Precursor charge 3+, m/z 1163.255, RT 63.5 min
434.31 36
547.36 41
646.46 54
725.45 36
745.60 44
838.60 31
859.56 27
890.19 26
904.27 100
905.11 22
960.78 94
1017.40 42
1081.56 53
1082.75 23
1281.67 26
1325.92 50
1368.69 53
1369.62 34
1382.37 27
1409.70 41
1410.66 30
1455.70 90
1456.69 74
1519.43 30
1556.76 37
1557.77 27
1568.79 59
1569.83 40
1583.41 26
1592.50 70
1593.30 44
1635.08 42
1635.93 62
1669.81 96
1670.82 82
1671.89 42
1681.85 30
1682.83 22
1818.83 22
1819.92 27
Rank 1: [iTRAQ8plex]-ELVVNC[Carbamidomethyl]C[Carbamidomethyl]TEFIHLISSEANEIC[Carbamidomethyl]NK[iTRAQ8plex]
P(correct): 0.99
Mods: an iTRAQ 8-plex tag on the N-terminus, carbamidomethylation on C6, carbamidomethylation on C7, carbamidomethylation on C22 and an iTRAQ 8-plex tag on K24
Monoisotopic mass: 3486.7407 Da
Share of listed intensity explained: 82%
From protein: Protein Dr1 (Dr1, Q5XI68)
Protein positions: 37-60
Observed mass: 3486.743 Da
Residues whose order the peaks leave open: C6-E9, E17-A18, N19-E20, C22-N23
Labelled peaks:
- y3, 725.45
- y4, 838.60
- y6, 1081.56
- y8, 1281.67
- y9, 1368.69
- y10, 1455.70
- y11, 1568.79
- y12, 1681.85
- y13, 1818.83
- b1, 434.31
- b2, 547.36
- b3, 646.46
- b4, 745.60
- b5, 859.56
- b9, 1409.70
- b10, 1556.76
- b11, 1669.81
- b12++, 904.27
- b13++, 960.78
- b14++, 1017.40
- b20++, 1325.92
- b21++, 1382.37
- b23++, 1519.43
- y6 iso1, 1082.75
- y9 iso1, 1369.62
- b9 iso1, 1410.66
- y10 iso1, 1456.69
- b10 iso1, 1557.77
- y11 iso1, 1569.83
- b11 iso1, 1670.82
- y12 iso1, 1682.83
- y13 iso1, 1819.92

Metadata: Material from Rattus rattus was analysed. The sample: material: INS-1E insulinoma cells; strain: INS-1E. Digestion protease: trypsin. Note that the data were acquired on LTQ Orbitrap Velos with CID fragmentation. Fragment m/z values are accurate only to about 0.5.